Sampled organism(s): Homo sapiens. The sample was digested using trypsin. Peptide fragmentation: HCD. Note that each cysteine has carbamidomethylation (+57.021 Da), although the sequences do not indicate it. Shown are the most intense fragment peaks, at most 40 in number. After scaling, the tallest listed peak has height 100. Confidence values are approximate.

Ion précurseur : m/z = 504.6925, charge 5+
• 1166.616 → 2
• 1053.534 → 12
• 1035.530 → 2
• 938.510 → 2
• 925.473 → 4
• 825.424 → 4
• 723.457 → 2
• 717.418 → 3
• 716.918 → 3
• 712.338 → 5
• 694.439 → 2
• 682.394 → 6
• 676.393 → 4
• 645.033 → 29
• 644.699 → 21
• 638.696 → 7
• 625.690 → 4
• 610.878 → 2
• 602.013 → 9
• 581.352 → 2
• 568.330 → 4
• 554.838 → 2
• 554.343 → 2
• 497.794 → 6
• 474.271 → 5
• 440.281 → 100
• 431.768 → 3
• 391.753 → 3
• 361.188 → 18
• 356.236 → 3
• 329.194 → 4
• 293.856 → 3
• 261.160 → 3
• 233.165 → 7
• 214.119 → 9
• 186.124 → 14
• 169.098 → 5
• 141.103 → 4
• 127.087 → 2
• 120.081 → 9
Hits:
1) NVFIIGATNRPDIIDPAILRPGR at M+1 - 90%
Modifications: none
Formula: C113H188N34O31
Calculated monoisotopic mass: 2517.4180 Da
Intensity explained: 85%
Backbone bonds with an ion: 14 of 22
From protein: Transitional endoplasmic reticulum ATPase (VCP, P55072)
Position in protein: 616-638
Species: Homo sapiens
Stretches of unproven order: N1-V2, N9-R10, P11-D12, I18-R20, P21-R23
Matched peaks:
y3	329.194
y6^2	356.236
y7^2	391.753
y8^2	440.281
y8^3	293.856
y9^2	497.794
y11^2	610.878
y13^2	716.918
y15^3	568.330
y16^3	602.013
y17^3	625.690
y18^3	644.699
y19^3	682.394
b2	214.119
b3	361.188
b4	474.271
y5-NH3	581.352
y6-NH3	694.439
y8-NH3^2	431.768
a2	186.124
PA-CO internal	141.103
PA internal	169.098
FI-CO internal	233.165
FI internal	261.160
imm F	120.081
y18^3 isotope	645.033
y13^2 isotope	717.418